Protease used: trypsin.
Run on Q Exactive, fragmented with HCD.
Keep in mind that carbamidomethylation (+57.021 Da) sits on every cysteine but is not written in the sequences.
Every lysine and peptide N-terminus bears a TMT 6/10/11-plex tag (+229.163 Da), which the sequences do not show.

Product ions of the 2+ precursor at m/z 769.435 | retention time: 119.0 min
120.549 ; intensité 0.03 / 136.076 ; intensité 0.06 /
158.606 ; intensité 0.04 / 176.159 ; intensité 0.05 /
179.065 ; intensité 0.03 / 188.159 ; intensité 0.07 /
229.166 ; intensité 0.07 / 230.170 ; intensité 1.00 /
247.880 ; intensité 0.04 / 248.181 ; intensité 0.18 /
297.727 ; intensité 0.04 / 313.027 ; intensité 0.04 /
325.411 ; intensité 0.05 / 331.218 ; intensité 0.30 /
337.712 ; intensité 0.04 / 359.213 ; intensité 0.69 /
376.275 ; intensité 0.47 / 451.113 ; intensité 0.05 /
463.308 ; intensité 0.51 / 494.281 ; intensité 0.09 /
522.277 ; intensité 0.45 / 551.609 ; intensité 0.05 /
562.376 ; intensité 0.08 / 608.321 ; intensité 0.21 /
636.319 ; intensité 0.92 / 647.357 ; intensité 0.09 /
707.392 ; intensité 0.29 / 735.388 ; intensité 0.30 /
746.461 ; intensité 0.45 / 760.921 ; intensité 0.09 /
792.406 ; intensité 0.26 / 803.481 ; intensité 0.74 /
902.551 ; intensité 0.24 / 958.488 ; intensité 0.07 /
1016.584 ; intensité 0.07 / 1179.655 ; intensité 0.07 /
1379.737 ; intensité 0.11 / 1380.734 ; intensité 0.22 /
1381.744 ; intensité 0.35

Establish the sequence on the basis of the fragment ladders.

Precursor record: m/z 769.435 | charge 2+ | neutral mass 1536.855 Da.

y series | from C-terminus | start H2O + H+ (19.018):
y1 376.275: +357.257 = K(+229.16)
y2 463.308: +87.033 = S
y3 562.376: +99.068 = V
y5 746.461: +184.085 = a gap that could be P + S
y6 803.481: +57.020 = G
y7 902.551: +99.070 = V
y8 1016.584: +114.033 = N
y9 1179.655: +163.071 = Y
MH+ - last y ion: 358.21 = tentatively E, after taking off the terminal +229.16

b ions in order from the N-terminus, measured from a proton (1.007):
b1 359.213: +358.206 = tentatively E, after taking off the terminal +229.16
b2 522.277: +163.064 = Y
b3 636.319: +114.042 = N
b4 735.388: +99.069 = V
b5 792.406: +57.018 = G

The steps fix <gap 358.206>YNVG<gap 184.085>VSK, where a mass stands for residues that they leave open.

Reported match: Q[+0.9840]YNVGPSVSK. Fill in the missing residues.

358.206 = [+229.1629]-Q[+0.9840] (calculated 358.206)
184.085 = PS (calculated 184.085)
Its calculated mass is 1536.855 Da, and the precursor gives 1536.855.

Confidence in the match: 0.99
Identified fragments: whole tag 230.170, b3 636.319, y6 803.481, b1 359.213, y2 463.308, y1 376.275, y5 746.461, b2 522.277, a1 331.218, b4 735.388, a4 707.392, b5 792.406, y7 902.551, a3 608.321, a2 494.281, precursor-NH3^2+ 760.921, y3 562.376, y8 1016.584, y9 1179.655, b7-H2O 958.488, imm. Y 136.076